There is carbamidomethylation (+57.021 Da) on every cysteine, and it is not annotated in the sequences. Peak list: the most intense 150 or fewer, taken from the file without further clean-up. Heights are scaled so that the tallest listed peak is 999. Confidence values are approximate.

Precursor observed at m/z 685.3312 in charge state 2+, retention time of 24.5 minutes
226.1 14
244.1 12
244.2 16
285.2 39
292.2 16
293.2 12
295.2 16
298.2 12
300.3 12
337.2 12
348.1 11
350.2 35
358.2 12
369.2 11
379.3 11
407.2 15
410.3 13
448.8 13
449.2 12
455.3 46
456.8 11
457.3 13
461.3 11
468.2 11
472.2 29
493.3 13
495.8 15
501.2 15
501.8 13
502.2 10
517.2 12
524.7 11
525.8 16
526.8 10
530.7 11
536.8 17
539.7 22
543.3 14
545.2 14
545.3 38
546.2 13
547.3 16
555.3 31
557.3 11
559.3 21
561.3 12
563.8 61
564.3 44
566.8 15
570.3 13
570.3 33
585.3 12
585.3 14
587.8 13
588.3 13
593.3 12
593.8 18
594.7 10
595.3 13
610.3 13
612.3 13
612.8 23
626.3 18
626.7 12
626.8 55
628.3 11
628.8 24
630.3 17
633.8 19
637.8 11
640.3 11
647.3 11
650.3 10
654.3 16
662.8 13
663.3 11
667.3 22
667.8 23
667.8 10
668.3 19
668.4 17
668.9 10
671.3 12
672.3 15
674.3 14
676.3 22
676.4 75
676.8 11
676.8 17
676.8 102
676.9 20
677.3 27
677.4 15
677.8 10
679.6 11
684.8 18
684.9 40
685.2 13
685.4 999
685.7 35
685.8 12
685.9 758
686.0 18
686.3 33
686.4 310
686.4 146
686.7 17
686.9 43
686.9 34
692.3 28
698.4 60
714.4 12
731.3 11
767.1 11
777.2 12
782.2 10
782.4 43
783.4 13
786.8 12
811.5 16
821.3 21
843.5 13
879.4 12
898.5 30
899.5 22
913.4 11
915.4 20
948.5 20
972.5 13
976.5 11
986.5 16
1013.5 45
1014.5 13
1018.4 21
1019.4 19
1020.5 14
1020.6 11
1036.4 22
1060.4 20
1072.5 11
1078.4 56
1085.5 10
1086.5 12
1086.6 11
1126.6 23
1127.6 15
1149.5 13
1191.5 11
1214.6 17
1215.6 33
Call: NELDSLKDAVEH (firm)
Monoisotopic mass: 1368.6521 Da
Share of listed intensity explained: 14%
Bond coverage: 10 of 11
Source protein: Kinectin (KTN1, Q86UP2)
Species: Homo sapiens
Neutral mass: 1368.648 Da
Marked peaks: 285.2 [y2], 455.3 [y4], 570.3 [y5], 698.4 [y6], 811.5 [y7], 898.5 [y8], 1013.5 [y9], 1126.6 [y10], 563.8 [y10²⁺], 244.2 [b2], 472.2 [b4], 559.3 [b5], 672.3 [b6], 915.4 [b8], 986.5 [b9], 1085.5 [b10], 1214.6 [b11], 226.1 [b2-H2O], 654.3 [b6-H2O], 782.4 [b7-H2O], 676.4 [prec-H2O²⁺], 899.5 [y8 13C], 1014.5 [y9 13C], 1127.6 [y10 13C]

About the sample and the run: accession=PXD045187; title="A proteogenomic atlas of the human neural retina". Taxonomy: Homo sapiens. The sample: material: neural retina; clinical group: healthy (no visual impairment). The sample was digested using chymotrypsin. These spectra were measured on timsTOF Pro 2. The fragment scans are low resolution (about ±0.5 m/z).